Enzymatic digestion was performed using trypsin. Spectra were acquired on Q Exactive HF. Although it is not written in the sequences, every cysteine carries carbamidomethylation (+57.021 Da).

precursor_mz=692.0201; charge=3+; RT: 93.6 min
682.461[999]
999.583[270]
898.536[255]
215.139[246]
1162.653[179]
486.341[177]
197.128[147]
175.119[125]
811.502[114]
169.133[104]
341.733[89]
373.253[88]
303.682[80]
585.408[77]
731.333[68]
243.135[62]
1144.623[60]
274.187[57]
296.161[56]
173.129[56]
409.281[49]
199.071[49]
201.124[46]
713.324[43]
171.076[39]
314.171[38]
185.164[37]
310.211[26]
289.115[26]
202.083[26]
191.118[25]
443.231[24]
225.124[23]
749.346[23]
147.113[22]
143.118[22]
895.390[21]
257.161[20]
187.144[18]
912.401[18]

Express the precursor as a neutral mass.
2073.038 Da. Working: subtract the proton mass 1.00728 from the m/z, then multiply by 3.

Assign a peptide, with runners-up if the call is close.
EIAFSNSYYTSEPVLVVR
How sure: high, 99%

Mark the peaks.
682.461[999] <y6>
999.583[270] <y9>
898.536[255] <y8>
215.139[246] <a2>
1162.653[179] <y10>
486.341[177] <y4>
197.128[147] <int. PV>
175.119[125] <y1>
811.502[114] <y7>
169.133[104] <int. PV-CO>
341.733[89] <y6++>
373.253[88] <y3>
303.682[80] <?>
585.408[77] <y5>
731.333[68] <b7-H2O>
243.135[62] <b2>
1144.623[60] <?>
274.187[57] <y2>
296.161[56] <b3-H2O>
173.129[56] <?>
409.281[49] <int. PVLV>
199.071[49] <?>
201.124[46] <?>
713.324[43] <?>
171.076[39] <?>
314.171[38] <b3>
185.164[37] <?>
310.211[26] <int. PVL>
289.115[26] <int. SNS>
202.083[26] <int. SN>
191.118[25] <?>
443.231[24] <b4-H2O>
225.124[23] <b2-H2O>
749.346[23] <b7>
147.113[22] <?>
143.118[22] <?>
895.390[21] <b8-NH3>
257.161[20] <y2-NH3>
187.144[18] <?>
912.401[18] <b8>

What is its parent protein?
ABC transporter substrate-binding protein/permease (IGS65_006610, A0AAX1K1S9), residues 114 to 131.

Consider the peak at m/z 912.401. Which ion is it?
The signal at m/z 912.401 is annotated b8: the first 8 residues (EIAFSNSY), charge 1+.